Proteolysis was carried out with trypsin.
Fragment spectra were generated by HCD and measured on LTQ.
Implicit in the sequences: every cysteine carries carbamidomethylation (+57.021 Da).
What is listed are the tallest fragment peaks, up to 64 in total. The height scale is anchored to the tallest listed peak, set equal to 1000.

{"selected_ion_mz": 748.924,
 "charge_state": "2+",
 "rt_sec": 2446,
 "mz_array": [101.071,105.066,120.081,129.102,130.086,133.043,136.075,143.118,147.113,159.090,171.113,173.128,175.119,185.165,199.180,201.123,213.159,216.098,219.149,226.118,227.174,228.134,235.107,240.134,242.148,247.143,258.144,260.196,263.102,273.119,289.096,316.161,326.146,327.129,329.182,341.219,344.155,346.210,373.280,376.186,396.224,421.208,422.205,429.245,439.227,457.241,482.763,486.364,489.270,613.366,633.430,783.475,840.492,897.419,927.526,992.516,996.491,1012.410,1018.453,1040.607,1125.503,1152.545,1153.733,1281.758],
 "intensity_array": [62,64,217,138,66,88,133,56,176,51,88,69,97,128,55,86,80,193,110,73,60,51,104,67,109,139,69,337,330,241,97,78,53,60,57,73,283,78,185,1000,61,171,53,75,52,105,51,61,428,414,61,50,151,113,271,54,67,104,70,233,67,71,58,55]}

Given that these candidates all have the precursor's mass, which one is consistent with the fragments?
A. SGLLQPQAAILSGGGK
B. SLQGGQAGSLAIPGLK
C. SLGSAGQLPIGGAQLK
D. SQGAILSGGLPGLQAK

Option D: SQGAILSGGLPGLQAK. Per candidate, the matched b and y ions number 2 for A, 4 for B, 5 for C and 12 for D.

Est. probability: 99%
Peak annotations:
613.366 y6
344.155 b4
927.526 y10
273.119 b3
1040.607 y11
216.098 b2
147.113 y1
840.492 y9
129.102 y1-H2O
242.148 internal GAI
457.241 b5
201.123 y2-NH3
316.161 a4
346.210 y3
429.245 a5
258.144 internal LSG
240.134 internal LSG-H2O
130.086 y1-NH3
101.071 Q immonium
396.224 internal PGLQ
327.129 b4-NH3
329.182 y3-NH3
1281.758 y14
326.146 b4-H2O
439.227 b5-H2O
228.134 internal GGL
783.475 y8